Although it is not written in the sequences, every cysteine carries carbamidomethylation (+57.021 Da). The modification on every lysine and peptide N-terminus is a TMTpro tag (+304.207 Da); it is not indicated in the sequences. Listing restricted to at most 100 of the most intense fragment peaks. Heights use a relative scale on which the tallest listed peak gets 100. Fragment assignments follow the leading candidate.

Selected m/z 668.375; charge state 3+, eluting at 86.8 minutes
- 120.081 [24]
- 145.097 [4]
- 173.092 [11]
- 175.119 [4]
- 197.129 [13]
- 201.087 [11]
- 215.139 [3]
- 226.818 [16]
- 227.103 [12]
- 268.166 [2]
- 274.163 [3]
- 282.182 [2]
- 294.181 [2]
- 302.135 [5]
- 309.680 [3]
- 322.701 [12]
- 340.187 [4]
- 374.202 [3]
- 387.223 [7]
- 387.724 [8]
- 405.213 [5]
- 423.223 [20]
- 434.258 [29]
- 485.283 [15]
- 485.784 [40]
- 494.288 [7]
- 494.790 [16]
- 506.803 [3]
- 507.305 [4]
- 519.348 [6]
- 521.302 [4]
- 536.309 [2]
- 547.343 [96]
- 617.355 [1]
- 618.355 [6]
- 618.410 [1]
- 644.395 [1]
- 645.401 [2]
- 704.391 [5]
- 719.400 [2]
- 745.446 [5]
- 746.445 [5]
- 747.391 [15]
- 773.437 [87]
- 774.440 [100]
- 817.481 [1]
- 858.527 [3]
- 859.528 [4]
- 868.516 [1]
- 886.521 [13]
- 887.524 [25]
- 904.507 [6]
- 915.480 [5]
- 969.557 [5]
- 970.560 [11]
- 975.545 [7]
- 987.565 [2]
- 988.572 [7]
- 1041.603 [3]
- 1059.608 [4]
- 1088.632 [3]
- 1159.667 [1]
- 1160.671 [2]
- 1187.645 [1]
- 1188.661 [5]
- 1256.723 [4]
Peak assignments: y_1 175.119, y_5 617.355, y_6 704.391, y_7 817.481, y_8 904.507, y_9 975.545, y_10 1088.632, y_11 1159.667, y_12 1256.723, b_3 618.355, b_4 747.391, b_6 915.480, y_10-NH3++ 536.309, a_4 719.400, y_11 isotope 1160.671
Top candidate: NQAEPAIASLSTLLDR
Confidence: 90%
Mods: only the fixed ones | Formula: C80[13C]7H148N22[15N]2O29 | Matched intensity: 8% | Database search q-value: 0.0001 | Observed mass: 2002.103 Da | Order not shown by the fragments: N1-A3, T12-D15

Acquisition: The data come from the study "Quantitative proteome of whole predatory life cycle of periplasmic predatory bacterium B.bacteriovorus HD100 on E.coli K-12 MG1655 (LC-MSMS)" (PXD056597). The sample under study is from Bdellovibrio bacteriovorus HD100. Recorded for this sample: strain: HD100 and K-12 MG1655; material: cell pellet; genotype: wild type; medium: Ca/HEPES buffer. Digested with trypsin. MS instrument: Orbitrap Fusion Lumos.